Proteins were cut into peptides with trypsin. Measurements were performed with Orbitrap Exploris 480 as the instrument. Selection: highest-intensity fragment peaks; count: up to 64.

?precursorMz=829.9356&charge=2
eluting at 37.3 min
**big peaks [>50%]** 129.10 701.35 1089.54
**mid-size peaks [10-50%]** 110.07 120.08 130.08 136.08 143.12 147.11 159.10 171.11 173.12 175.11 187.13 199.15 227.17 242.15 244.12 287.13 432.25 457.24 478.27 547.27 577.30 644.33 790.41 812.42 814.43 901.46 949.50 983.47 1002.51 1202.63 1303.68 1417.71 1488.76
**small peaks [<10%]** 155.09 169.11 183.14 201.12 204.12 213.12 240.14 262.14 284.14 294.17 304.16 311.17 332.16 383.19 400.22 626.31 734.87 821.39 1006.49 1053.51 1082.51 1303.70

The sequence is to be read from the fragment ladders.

Precursor neutral mass is 1657.857 Da (m/z 829.9356, charge state 2+).

Here is the y series, read from the C-terminus and starting from water plus a proton (19.018):
y1 147.11: +128.09 = K
y2 262.14: +115.03 = D
y4 432.25: +170.11 = a gap that fits A + V, or G + L/I (order open)
y5 547.27: +115.02 = a gap consistent with D
y6 644.33: +97.06 = P
y7 701.35: +57.02 = G
y8 814.43: +113.08 = L/I
y9 901.46: +87.03 = S
y10 1002.51: +101.05 = T
y11 1089.54: +87.03 = S
y12 1202.63: +113.09 = L/I
y13 1303.68: +101.05 = T
y14 1417.71: +114.03 = N
y15 1488.76: +71.05 = A
Spacing between the final y ion and MH+: 170.10 = a gap that fits A + V, or G + L/I (order open)

Series: b; read from: N-terminus; start: a proton (1.007):
b2 171.11: +170.10 = a gap that fits A + V, or G + L/I (order open)
b3 242.15: +71.04 = A
b5 457.24: +215.09 = a gap that fits N + T, or Q + S (order open)

Partial sequence: [170.10]ANTLSTSLGP[115.02][170.11]DK. L stands for leucine or isoleucine, which have the same mass.

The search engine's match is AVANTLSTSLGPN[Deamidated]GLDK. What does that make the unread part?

AV accounts for the 170.10 gap (calc. 170.106).
N[Deamidated] accounts for the 115.02 gap (calc. 115.027).
GL accounts for the 170.11 gap (calc. 170.106).
Whole peptide: calculated 1657.852 Da, measured 1657.857.

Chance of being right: 99%
Labelled peaks:
* 147.11 = y(1) +K
* 262.14 = y(2) +D
* 432.25 = y(4) +GL
* 547.27 = y(5) +N[Deamidated]
* 644.33 = y(6) +P
* 701.35 = y(7) +G
* 814.43 = y(8) +L
* 901.46 = y(9) +S
* 1002.51 = y(10) +T
* 1089.54 = y(11) +S
* 1202.63 = y(12) +L
* 1303.68 = y(13) +T
* 1417.71 = y(14) +N
* 1488.76 = y(15) +A
* 171.11 = b(2) +AV
* 242.15 = b(3) +A
* 457.24 = b(5) +NT
* 626.31 = y(6)-H2O
* 143.12 = a(2)
* 287.13 = internal ANT
* 383.19 = internal LGPN[Deamidated]
* 400.22 = internal ANTL